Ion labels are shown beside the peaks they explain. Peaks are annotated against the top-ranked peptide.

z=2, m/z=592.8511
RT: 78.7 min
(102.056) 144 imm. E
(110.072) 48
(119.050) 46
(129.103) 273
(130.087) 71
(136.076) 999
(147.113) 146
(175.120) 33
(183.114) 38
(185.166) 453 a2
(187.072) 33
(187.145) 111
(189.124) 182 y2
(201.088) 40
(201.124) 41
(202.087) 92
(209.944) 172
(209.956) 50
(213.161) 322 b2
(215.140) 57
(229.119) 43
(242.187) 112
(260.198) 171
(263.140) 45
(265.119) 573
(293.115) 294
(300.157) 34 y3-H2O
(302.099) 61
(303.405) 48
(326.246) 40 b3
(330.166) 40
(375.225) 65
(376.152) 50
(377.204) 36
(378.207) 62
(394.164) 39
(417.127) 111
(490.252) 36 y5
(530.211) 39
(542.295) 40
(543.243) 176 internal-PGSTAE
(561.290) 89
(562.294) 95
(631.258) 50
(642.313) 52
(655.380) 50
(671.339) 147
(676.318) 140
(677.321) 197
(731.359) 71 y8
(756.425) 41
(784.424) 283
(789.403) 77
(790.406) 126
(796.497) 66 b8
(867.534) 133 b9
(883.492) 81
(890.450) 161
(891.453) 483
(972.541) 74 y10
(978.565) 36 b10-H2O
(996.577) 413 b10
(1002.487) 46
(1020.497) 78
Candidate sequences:
1) LVLKPGSTAEVA (confidence 99%)
PTMs: none | Chemical formula: C53H93N13O17 | Calculated mass: 1183.6812 Da | Share of listed intensity explained: 26% | Order taken from the database: L1-V2, P5-S7, V11-A12

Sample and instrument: The sample originates from Drosophila melanogaster. Protease for the digest: trypsin. Acquired with HCD fragmentation.